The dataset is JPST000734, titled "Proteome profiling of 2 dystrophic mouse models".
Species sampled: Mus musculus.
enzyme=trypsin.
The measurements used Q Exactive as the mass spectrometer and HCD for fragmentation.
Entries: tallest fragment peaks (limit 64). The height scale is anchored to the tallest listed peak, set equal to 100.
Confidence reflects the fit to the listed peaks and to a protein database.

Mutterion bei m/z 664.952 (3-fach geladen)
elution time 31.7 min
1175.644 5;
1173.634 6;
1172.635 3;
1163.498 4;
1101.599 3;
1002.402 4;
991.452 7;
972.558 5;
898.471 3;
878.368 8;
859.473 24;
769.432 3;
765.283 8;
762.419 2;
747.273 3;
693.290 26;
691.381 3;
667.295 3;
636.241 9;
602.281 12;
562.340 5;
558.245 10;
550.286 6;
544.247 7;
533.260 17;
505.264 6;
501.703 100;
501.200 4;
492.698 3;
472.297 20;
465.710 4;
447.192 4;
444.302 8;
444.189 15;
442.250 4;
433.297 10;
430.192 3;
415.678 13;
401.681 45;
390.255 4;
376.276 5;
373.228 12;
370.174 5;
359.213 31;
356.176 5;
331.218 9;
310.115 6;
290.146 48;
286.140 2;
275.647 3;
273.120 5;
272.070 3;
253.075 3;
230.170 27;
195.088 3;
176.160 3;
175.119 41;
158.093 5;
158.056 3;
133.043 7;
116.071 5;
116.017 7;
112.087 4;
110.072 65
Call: [TMT6plex]-E[Methyl]C[Carbamidomethyl]C[Carbamidomethyl]HGDLLEC[Carbamidomethyl]ADDR, fairly high, 90%
Modified residues: a TMT 6/10/11-plex tag on the N-terminus, methylation on E1, carbamidomethylation on C2, carbamidomethylation on C3 and carbamidomethylation on C10
Elemental formula: C75[13C]4H126N23[15N]O30S3
Monoisotopic mass: 1991.8338 Da
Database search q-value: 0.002
Order taken from the database: C10-D12
Annotated peaks: {"y1": 175.119, "y2": 290.146, "y5": 636.241, "y6": 765.283, "y7": 878.368, "y8": 991.452, "y10": 1163.498, "b1": 373.228, "b2": 533.260, "b3": 693.290, "b4++": 415.678, "b5++": 444.189, "b6": 1002.402, "b6++": 501.703, "b7++": 558.245, "y1-NH3": 158.093, "y2-NH3": 273.120, "y6-H2O": 747.273, "b6-H2O++": 492.698, "a2": 505.264, "int HG": 195.088, "int GDL": 286.140, "int HGD": 310.115, "imm. H": 110.072, "imm. R-NH3": 112.087, "imm. C(cam)": 133.043, "intact tag": 230.170}